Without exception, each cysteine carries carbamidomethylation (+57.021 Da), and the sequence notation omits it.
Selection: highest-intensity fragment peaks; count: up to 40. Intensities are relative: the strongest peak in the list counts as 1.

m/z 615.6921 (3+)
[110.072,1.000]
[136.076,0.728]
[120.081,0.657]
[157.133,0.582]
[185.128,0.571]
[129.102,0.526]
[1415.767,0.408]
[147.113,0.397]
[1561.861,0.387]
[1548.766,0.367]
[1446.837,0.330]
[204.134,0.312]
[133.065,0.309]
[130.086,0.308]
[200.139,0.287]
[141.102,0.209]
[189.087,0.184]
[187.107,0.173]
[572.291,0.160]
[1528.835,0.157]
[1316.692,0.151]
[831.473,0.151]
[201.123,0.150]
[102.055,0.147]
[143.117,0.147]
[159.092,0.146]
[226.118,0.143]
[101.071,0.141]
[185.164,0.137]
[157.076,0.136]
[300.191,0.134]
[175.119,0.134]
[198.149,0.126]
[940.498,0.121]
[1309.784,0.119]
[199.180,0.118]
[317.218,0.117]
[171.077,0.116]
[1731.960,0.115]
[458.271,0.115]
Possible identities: {"LAVDHEAVRPDLVILGK": "99%"}
Mods: none | Theoretical neutral mass: 1844.0520 Da | Error: +1.3 ppm | Intensity explained: 55% | Protein: Ornithine aminotransferase, mitochondrial isoform X1 (oat, A0AC58GW67) | Organism: Danio rerio | Order not fixed by the main ion series: E6-L12
Annotated peaks:
imm(H)	110.072
a2	157.133
b2	185.128
y1-H2O	129.102
b13	1415.767
y1	147.113
y14	1561.861
y13	1446.837
y2	204.134
y1-NH3	130.086
y2-NH3	187.107
b14	1528.835
b12	1316.692
imm(E)	102.055
y3-NH3	300.191
y12	1309.784
y3	317.218
y16	1731.960

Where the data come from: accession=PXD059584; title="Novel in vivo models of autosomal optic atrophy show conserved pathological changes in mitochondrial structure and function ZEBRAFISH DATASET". Source species: Danio rerio. The sample: material: larval heads. The protein sample was treated with trypsin for digestion. Instrument used: Q Exactive. Fragment m/z values are singly charged equivalents where a charge could be assigned, and as recorded otherwise.